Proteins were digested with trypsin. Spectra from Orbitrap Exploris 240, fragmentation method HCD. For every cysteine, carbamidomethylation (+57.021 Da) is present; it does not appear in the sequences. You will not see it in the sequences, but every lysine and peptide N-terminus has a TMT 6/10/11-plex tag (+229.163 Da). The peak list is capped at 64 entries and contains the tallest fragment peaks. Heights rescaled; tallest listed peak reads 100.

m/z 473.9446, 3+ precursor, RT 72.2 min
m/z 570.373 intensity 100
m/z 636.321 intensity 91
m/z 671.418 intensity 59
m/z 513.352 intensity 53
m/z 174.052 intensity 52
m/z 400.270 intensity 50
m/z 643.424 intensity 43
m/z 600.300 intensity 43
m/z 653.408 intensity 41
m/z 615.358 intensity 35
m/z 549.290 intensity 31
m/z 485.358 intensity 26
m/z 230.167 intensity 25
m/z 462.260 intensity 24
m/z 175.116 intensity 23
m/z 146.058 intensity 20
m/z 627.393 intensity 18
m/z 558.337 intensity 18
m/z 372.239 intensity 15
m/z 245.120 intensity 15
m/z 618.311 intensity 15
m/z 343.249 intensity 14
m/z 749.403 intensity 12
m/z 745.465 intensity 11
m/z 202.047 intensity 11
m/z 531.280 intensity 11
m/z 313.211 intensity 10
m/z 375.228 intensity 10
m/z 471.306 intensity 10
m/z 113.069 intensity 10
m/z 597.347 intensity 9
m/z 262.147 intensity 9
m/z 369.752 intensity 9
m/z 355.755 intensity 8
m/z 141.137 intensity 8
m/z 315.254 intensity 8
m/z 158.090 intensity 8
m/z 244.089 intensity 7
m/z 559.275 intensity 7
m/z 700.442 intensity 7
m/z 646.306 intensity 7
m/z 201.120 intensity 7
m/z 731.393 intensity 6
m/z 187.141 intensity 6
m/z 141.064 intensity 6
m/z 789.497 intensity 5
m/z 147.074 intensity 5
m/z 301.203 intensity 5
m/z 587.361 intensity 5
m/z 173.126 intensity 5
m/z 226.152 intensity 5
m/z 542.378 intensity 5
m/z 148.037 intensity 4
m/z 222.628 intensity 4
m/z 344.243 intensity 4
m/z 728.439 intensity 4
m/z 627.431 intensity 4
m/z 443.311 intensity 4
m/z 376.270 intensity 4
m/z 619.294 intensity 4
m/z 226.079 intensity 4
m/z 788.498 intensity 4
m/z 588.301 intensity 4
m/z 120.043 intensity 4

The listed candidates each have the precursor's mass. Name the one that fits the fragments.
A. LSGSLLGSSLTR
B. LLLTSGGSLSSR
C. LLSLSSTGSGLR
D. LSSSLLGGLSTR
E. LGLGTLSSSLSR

Answer: E
Number of matched b and y ions: 2 for A, 5 for B, 2 for C, 2 for D and 12 for E.

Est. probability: 0.99
Peak identities:
570.37 b4
636.32 y6
671.42 b5
513.35 b3
400.27 b2
643.42 a5
653.41 b5-H2O
549.29 y5
485.36 a3
230.17 intact tag
462.26 y4
175.12 y1
245.12 y2-NH3
618.31 y6-H2O
343.25 b1
749.40 y7
531.28 y5-H2O
375.23 y3
262.15 y2
315.25 a1
158.09 y1-NH3
201.12 LS internal
731.39 y7-H2O
173.13 LS-CO internal
542.38 a4
222.63 y4-H2O²⁺
619.29 y6-NH3